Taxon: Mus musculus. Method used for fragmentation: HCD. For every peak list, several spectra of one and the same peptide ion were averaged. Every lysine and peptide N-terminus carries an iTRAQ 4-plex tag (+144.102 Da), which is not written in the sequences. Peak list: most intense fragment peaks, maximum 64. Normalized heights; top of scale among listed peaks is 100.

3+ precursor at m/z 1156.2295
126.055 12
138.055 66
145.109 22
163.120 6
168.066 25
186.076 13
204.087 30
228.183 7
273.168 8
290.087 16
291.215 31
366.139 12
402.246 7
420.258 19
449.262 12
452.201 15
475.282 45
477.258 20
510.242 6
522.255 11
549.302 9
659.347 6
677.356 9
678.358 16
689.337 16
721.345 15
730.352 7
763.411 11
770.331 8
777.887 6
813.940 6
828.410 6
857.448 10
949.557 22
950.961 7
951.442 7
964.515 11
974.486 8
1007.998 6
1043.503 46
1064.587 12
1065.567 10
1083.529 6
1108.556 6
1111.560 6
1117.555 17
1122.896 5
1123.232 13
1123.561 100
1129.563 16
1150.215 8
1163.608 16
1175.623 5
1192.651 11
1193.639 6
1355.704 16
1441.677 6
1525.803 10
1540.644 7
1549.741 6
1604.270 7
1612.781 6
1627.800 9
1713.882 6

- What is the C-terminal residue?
  K, that is, lysine.

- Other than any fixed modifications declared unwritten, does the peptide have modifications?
  Yes, the peptide bears phosphorylation on S8.

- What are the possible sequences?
  QGFPDRES(ph)PVSDLTSTGLYQDKQEEK
Reliability: 0.99

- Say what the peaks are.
  291.22,y1+ +K
420.26,y2+ +E
549.30,y3+ +E
677.36,y4+ +Q
949.56,y5+ +K
475.28,y5++
1064.59,y6+ +D
1192.65,y7+ +Q
1355.70,y8+ +Y
678.36,y8++
1525.80,y10+ +GL
763.41,y10++
813.94,y11++ +T
1713.88,y12+ +S
857.45,y12++
964.52,y14++ +LT
1163.61,y18++
273.17,b1+ +Q
477.26,b3+ +GF
689.34,b5+ +PD
974.49,b7+ +RE
770.33,b12++
402.25,y2-H2O+
659.35,y4-H2O+
1175.62,y7-NH3+
828.41,b6-NH3+
1043.50,b8-H3PO4+
522.26,b8-H3PO4++
1441.68,b12-H3PO4+
721.35,b12-H3PO4++
777.89,b13-H3PO4++
950.96,b17-H3PO4++
449.26,a3+
1123.56,p-H3PO4+++
1150.22,p-H2O+++
145.11,whole tag
1193.64,y7+ M+1

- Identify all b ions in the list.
  b1, b3, b5, b7 and b12.

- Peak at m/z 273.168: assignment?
  It is b1+ at m/z 273.168: the first residue (Q), charge 1+.

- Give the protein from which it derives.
  Microtubule-associated protein 1B (Map1b, P14873), residues 1431 to 1456.

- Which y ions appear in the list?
  y1, y2, y3, y4, y5, y6, y7, y8, y10, y11, y12, y14 and y18.